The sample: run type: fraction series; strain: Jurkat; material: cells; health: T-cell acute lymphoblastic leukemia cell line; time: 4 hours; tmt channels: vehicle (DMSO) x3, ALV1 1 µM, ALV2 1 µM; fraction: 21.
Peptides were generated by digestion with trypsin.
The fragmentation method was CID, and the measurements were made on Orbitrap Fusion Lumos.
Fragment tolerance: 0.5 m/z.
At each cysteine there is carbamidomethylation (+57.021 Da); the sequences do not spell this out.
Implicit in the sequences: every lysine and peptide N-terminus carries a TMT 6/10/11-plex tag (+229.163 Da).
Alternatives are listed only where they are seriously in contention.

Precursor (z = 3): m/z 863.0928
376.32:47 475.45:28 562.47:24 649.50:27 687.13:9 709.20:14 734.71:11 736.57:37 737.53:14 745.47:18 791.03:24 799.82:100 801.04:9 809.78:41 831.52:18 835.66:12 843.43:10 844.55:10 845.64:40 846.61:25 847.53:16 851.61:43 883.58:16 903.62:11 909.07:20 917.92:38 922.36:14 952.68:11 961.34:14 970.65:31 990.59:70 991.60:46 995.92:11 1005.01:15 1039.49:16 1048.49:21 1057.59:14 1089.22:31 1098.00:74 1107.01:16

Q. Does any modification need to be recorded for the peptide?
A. Negative.

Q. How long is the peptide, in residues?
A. The peptide is 21 residues long.

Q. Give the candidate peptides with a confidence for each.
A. QSDGQTGSPQNSNSSFSSSVK 99%

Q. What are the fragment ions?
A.
  376.32 y_1
  475.45 y_2
  562.47 y_3
  649.50 y_4
  687.13 y_11++
  709.20 b_12++
  736.57 y_5
  737.53 y_5 M+1
  745.47 b_5
  799.82 y_13++
  809.78 b_14++
  883.58 y_6
  903.62 b_7
  922.36 y_16++
  952.68 y_7-H2O
  970.65 y_7
  990.59 b_8
  991.60 b_8 M+1
  1057.59 y_8

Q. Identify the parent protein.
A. Putative Polycomb group protein ASXL2 (ASXL2, Q76L83), residues 217 to 237.

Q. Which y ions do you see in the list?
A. y1, y2, y3, y4, y5, y6, y7, y8, y11, y13 and y16.

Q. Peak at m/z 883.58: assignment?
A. Ion y_6 is the peak at m/z 883.58: the last 6 residues (FSSSVK), charge 1+.